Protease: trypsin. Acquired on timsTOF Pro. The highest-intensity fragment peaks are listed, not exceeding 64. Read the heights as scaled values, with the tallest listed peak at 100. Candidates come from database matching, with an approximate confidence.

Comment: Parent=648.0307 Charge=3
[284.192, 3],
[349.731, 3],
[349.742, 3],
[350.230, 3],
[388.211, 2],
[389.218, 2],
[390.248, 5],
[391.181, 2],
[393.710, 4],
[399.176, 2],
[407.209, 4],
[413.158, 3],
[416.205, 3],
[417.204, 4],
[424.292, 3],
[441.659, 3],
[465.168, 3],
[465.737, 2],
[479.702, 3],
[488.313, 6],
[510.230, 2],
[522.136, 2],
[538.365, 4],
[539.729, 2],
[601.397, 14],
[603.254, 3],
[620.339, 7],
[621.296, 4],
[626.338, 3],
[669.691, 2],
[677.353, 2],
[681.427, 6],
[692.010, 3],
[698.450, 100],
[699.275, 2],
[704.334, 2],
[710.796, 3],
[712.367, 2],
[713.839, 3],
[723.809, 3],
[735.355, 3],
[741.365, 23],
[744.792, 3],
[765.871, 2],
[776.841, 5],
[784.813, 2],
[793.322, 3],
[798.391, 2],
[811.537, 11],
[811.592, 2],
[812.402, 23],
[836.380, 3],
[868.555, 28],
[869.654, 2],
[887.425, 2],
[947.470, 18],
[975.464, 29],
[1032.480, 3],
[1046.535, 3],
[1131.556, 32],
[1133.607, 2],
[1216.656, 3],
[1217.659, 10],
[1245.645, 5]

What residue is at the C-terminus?
R, arginine.

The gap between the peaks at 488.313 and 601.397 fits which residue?
The residue mass of leucine or isoleucine (L/I) is 113.084, which matches the gap of 113.084.

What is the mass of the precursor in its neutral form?
It comes to 1941.070 Da, via (m/z − 1.00728) × 3.

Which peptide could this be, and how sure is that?
1. VC[+57.0215]RPLDAYVGIPLVITR | 0.99

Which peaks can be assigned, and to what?
y4 488.313
y5 601.397
y6 698.450
y6++ 349.731
y7 811.537
y8 868.555
b3 416.205
b5 626.338
b6 741.365
b7 812.402
b8 975.464
b10 1131.556
y6-NH3 681.427
b3-NH3 399.176
a3 388.211
a8 947.470

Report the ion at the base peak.
m/z 698.450 = y6; the last 6 residues (PLVITR), charge 1+.